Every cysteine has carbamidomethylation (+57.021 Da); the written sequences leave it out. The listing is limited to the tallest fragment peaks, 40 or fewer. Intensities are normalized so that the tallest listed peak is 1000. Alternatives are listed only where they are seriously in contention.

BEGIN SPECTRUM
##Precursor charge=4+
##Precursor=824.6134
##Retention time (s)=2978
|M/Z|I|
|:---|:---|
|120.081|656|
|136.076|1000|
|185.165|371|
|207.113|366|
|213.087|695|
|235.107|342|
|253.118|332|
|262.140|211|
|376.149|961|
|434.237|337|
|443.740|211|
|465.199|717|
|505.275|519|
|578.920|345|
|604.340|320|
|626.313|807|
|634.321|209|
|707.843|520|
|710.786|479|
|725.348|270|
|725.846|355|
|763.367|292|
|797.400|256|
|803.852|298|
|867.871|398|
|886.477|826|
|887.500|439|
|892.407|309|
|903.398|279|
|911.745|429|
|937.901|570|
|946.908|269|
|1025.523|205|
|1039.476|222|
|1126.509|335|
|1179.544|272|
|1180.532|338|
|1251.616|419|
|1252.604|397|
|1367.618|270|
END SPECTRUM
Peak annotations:
y2 +DK	262.140
y5 +MLQ	634.321
y6 +E	763.367
y7 +E	892.407
y8 +F	1039.476
y9 +S	1126.509
y16++	937.901
b15++	803.852
b16++ +Q	867.871
b16+++	578.920
b17++ +A	903.398
b18++ +S	946.908
imm F	120.081
Suggested sequence: HHSHANSQANHAQGEQASFESFEEMLQDK as its M+1 isotope (confidence 0.90)
Modified residues: none
Elemental formula: C137H200N44O50S
Calculated monoisotopic mass: 3293.4181 Da
Explained intensity: 26%
Backbone bonds with an ion: 11 of 28
Protein match: Transport and Golgi organization protein 1 homolog (MIA3, Q5JRA6)
Residues: 209-237
Species: Homo sapiens
Observed mass: 3294.424 Da (M+1 peak)
Residues whose order the peaks leave open: H1-Q13, G14-E15, F19-E20, M25-Q27, D28-K29

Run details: The sample analysed here came from Homo sapiens. Digested with trypsin. Fragmentation used: HCD.